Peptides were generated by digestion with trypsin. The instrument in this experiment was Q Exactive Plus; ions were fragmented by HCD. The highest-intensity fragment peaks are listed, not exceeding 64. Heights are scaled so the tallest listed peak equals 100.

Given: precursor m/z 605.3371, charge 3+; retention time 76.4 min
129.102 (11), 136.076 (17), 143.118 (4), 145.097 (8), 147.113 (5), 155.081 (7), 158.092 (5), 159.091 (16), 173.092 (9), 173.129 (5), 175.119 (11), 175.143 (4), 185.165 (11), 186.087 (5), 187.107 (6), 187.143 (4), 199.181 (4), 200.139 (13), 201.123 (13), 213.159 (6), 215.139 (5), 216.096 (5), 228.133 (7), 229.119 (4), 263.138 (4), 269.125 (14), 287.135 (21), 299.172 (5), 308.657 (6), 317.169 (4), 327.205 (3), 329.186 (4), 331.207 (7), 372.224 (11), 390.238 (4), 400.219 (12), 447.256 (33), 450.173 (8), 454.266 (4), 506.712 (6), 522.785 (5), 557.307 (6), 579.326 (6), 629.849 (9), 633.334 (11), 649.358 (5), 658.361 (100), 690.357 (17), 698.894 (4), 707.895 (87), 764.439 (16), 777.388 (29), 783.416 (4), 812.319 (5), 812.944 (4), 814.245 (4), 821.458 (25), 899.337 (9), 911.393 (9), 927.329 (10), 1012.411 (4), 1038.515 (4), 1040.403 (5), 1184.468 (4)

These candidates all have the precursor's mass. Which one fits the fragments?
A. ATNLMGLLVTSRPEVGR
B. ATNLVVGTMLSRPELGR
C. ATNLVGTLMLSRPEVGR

C fits best. Matched b and y ions per candidate: 9 for A, 8 for B and 13 for C.

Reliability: 99%
What each peak is: 145.097 [a2], 155.081 [b2-H2O], 158.092 [y1-NH3], 173.092 [b2], 173.129 [int(LS-CO)], 175.119 [y1], 185.165 [int(LV-CO)], 187.143 [int(TL-CO)], 200.139 [int(NL-CO)], 201.123 [int(LS)], 213.159 [int(LV)], 215.139 [int(TL)], 216.096 [int(TN)], 228.133 [int(NL)], 229.119 [int(EV)], 269.125 [b3-H2O], 287.135 [b3], 327.205 [int(NLV)], 331.207 [y3], 372.224 [a4], 400.219 [b4], 522.785 [y9++], 557.307 [y5], 579.326 [y10++], 629.849 [y11++], 649.358 [y12-H2O++], 658.361 [y12++], 698.894 [y13-H2O++], 707.895 [y13++], 764.439 [y14++], 783.416 [y7-NH3], 812.944 [y15-NH3++], 821.458 [y15++]